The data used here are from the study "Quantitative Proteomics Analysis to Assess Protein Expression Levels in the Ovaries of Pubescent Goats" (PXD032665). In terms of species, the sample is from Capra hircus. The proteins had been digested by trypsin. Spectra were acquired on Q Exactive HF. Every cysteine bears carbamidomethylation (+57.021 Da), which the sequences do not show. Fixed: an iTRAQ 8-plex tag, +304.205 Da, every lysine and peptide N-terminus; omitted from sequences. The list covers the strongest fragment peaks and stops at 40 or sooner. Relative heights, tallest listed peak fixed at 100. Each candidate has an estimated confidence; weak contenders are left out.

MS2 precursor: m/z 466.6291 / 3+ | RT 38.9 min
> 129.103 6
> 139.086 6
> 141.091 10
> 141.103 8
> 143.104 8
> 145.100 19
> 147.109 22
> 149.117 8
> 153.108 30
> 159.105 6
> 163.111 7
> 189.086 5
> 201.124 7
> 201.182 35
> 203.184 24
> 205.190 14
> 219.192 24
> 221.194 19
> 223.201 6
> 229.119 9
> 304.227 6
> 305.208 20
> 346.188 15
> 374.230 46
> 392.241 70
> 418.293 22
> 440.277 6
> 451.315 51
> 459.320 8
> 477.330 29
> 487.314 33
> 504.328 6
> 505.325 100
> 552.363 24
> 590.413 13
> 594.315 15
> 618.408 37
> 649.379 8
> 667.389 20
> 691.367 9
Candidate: SLILDTK, probability 0.99
Modified residues: only the fixed ones; Molecular formula: C49[13C]14H112N14[15N]2O18; Theoretical neutral mass: 1396.8751 Da; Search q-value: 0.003; Observed mass: 1396.865 Da; Residues the ladder does not order: none
Peak annotations:
- y1, 451.32
- y2, 552.36
- y3, 667.39
- b1, 392.24
- b2, 505.33
- b3, 618.41
- y3-H2O, 649.38
- b2-H2O, 487.31
- a2, 477.33
- a3, 590.41
- whole tag, 305.21